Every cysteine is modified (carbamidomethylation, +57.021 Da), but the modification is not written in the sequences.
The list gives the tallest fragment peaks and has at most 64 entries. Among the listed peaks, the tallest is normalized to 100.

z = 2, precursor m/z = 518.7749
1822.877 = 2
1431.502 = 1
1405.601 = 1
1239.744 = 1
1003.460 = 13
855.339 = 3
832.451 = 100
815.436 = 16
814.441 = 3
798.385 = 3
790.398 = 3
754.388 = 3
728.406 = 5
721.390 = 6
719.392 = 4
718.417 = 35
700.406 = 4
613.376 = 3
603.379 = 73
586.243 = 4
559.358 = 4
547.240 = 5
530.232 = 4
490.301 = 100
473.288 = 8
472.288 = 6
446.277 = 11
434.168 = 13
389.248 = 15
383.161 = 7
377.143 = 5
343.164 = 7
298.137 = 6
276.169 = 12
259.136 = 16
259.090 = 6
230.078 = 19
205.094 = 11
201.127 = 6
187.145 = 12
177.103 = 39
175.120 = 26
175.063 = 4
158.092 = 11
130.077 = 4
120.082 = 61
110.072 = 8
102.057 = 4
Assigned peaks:
ion	m/z
y1+ +R	175.120
y2+ +T	276.169
y3+ +L	389.248
y4+ +T	490.301
y5+ +I	603.379
y6+ +D	718.417
y7+ +N	832.451
b2+ +GF	205.094
b4+ +ND	434.168
y1-NH3+	158.092
y2-NH3+	259.136
y4-H2O+	472.288
y6-H2O+	700.406
y7-H2O+	814.441
y7-NH3+	815.436
b5-NH3+	530.232
a2+	177.103
int(ND)	230.078
int(NDI)	343.164
immonium F	120.082
Best candidate: GFNDITLTR
Confidence: very strong
Elemental formula: C45H73N13O15 | Monoisotopic mass: 1035.5349 Da | Error: +0.3 ppm | Share of listed intensity explained: 80% | Backbone bonds with an ion: 7 of 8 | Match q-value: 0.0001 | Measured neutral mass: 1035.535 Da | Residues whose order the peaks leave open: G1-F2

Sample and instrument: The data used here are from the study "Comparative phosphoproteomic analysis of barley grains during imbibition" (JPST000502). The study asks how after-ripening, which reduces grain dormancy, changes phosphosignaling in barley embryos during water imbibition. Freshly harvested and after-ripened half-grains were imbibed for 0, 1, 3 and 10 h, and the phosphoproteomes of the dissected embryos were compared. Recorded for this sample: organism: Hordeum vulgare; strain: Golden Promise; material: embryo; extract: phosphopeptide enrichment (HAMMOC, titania). Digestion of the proteins employed trypsin. Instrument of acquisition: TripleTOF 5600.